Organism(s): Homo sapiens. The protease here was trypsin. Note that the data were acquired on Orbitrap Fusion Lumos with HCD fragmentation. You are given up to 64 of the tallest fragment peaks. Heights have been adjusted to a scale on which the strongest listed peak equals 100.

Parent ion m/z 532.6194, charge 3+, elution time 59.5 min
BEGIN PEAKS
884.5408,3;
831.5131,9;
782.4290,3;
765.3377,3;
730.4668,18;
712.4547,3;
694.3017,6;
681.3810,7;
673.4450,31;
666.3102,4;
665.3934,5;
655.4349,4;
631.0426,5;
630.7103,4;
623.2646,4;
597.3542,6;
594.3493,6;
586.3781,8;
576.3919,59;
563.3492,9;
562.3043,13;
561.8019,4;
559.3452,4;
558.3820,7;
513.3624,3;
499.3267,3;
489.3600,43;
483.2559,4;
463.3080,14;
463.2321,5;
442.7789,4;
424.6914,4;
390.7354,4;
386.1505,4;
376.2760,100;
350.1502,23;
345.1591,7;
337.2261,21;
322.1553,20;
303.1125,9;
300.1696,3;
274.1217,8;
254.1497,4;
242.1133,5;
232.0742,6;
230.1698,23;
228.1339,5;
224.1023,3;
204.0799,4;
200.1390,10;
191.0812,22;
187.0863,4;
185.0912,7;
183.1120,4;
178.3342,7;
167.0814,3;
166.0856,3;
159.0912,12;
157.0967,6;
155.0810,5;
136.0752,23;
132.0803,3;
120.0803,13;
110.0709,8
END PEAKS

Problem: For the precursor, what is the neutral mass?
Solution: Evaluating 3 × (m/z − 1.00728) gives 1594.836 Da.

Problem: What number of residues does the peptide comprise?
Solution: Residue count: 12.

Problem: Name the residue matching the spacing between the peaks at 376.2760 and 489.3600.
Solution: Delta = 113.0840; match: leucine or isoleucine (L/I) (residue mass 113.0841).

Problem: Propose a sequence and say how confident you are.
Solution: YWLC(+57.02)AATGPSIK(+229.16) (0.99)

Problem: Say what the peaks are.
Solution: 376.2760 = y1, 489.3600 = y2, 576.3919 = y3, 673.4450 = y4, 337.2261 = y4++, 730.4668 = y5, 831.5131 = y6, 350.1502 = b2, 463.2321 = b3, 623.2646 = b4, 694.3017 = b5, 765.3377 = b6, 558.3820 = y3-H2O, 655.4349 = y4-H2O, 712.4547 = y5-H2O, 884.5408 = y7-H2O, 442.7789 = y7-H2O++, 322.1553 = a2, 666.3102 = a5, 155.0810 = int(GP), 157.0967 = int(PS-CO), 167.0814 = int(PS-H2O), 185.0912 = int(PS), 204.0799 = int(C(+57.02)A-CO), 224.1023 = int(GPS-H2O), 232.0742 = int(C(+57.02)A), 242.1133 = int(GPS), 274.1217 = int(LC(+57.02)), 300.1696 = int(WL), 303.1125 = int(C(+57.02)AA), 345.1591 = int(LC(+57.02)A), 136.0752 = immonium Y, 159.0912 = immonium W, 230.1698 = cleaved tag